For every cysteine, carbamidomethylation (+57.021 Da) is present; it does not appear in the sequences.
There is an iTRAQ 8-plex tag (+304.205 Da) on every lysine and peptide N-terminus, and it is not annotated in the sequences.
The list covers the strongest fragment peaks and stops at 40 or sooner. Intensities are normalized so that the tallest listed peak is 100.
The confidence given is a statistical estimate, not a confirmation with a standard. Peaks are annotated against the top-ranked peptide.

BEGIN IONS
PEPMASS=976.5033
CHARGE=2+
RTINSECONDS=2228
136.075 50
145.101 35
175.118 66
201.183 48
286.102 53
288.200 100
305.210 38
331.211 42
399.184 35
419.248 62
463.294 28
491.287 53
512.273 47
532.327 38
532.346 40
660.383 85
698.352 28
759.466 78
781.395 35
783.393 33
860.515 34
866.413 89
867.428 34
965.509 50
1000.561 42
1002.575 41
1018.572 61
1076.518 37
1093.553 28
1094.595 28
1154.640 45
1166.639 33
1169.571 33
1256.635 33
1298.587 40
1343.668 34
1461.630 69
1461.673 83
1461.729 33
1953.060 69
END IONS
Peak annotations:
mz,ion
175.118,y(1) +R
331.211,y(3) +GV
781.395,y(7)
1169.571,y(11)
1298.587,y(12) +E
1461.673,y(13) +Y
491.287,b(1) +W
783.393,b(3) +YE
463.294,a(1)
136.075,Y immonium
305.210,whole tag
ID: WYEGMLSTGYEGVR, good, 90%
Modifications: only the fixed ones | Chemical formula: C81[13C]7H130N21[15N]O26S | Explained intensity: 26% | Bonds covered: 6 of 13 | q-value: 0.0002 | Neutral mass: 1950.992 Da | Order not fixed by the main ion series: G4-S7, T8-E11, G12-V13

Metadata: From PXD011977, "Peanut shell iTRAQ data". Material from Arachis hypogaea was analysed. Conditions of this sample: run type: fraction series; material: shell; extract: high-pH reversed-phase peptide fraction; itraq channels: mixed treatment conditions. The protease used was trypsin. What were the spectra measured on? TripleTOF 5600.